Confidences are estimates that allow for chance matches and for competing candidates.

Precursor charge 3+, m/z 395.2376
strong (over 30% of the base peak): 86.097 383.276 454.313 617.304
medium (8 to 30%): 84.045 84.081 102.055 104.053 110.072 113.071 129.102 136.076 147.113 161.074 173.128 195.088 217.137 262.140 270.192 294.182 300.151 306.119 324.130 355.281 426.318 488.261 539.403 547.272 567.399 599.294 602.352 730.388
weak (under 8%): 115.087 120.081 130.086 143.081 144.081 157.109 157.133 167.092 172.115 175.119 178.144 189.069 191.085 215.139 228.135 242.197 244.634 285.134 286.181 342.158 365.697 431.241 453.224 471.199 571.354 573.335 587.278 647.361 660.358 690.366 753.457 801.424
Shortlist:
#1 RIIALEGHFK [0.99]
Formula: C55H90N16O13
Calculated mass: 1182.6873 Da
Error: +3.1 ppm
Bond coverage: 8 of 9
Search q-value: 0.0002
Protein: Apolipophorin (PSYICH_LOCUS3168, A0A9P0CET2)
Organism: Psylliodes chrysocephalus
Measured neutral mass: 1182.691 Da
Residues the ladder does not order: R1-I2
Annotated peaks: 147.11 y1, 294.18 y2, 431.24 y3, 488.26 y4, 244.63 y4^2, 617.30 y5, 730.39 y6, 365.70 y6^2, 801.42 y7, 270.19 b2, 383.28 b3, 454.31 b4, 567.40 b5, 753.46 b7, 129.10 y1-H2O, 130.09 y1-NH3, 599.29 y5-H2O, 300.15 y5-H2O^2, 242.20 a2, 355.28 a3, 426.32 a4, 539.40 a5, 167.09 GH-CO internal, 195.09 GH internal, 285.13 HF internal, 306.12 EGH-H2O internal, 324.13 EGH internal, 342.16 GHF internal, 471.20 EGHF internal, 84.05 Imm-E-H2O, 84.08 Imm-K-NH3, 86.10 Imm-L/I, 102.06 Imm-E, 110.07 Imm-H, 120.08 Imm-F

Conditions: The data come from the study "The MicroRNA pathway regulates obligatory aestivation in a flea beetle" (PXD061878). Organism: Psylliodes chrysocephalus. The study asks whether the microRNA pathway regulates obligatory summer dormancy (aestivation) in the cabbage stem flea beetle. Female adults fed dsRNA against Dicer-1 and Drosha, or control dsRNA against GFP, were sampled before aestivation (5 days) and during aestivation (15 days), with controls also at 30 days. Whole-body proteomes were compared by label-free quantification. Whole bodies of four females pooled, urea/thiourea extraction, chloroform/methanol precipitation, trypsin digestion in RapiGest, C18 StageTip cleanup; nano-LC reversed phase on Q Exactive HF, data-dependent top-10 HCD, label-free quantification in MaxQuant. The digestion used trypsin. Fragmentation mode: HCD.